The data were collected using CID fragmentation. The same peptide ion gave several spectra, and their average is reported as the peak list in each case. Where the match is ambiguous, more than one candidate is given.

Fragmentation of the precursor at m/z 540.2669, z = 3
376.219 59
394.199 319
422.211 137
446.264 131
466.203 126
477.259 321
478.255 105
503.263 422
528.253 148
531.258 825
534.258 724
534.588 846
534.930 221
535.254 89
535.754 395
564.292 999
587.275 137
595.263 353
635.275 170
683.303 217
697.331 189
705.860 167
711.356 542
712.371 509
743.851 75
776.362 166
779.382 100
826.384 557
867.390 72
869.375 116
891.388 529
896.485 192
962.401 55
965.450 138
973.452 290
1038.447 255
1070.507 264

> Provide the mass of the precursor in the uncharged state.
1617.779 Da, which is the difference m/z − 1.00728 multiplied by 3.

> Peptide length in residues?
It contains 14 residues.

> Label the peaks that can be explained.
376.22,y3
477.26,y4
564.29,y5
711.36,y6
826.38,y7
973.45,y8
1070.51,y9
535.75,y9 2+
697.33,y12 2+
528.25,b9 2+
394.20,b4-H2O
531.26,b5-H2O
776.36,b7-NH3
891.39,b8-NH3
1038.45,b9-NH3
534.26,parent-H2O 3+
534.59,parent-NH3 3+
478.26,y4 iso1
534.93,parent-NH3 3+ iso1
712.37,y6 iso1

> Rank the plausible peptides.
QPSVHPFDFSTQTK - 99%

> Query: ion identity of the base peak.
m/z 564.292 is labelled y5, which refers to the last 5 residues (STQTK), charge 1+.

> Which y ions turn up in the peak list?
y3, y4, y5, y6, y7, y8, y9 and y12.

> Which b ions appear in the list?
b9.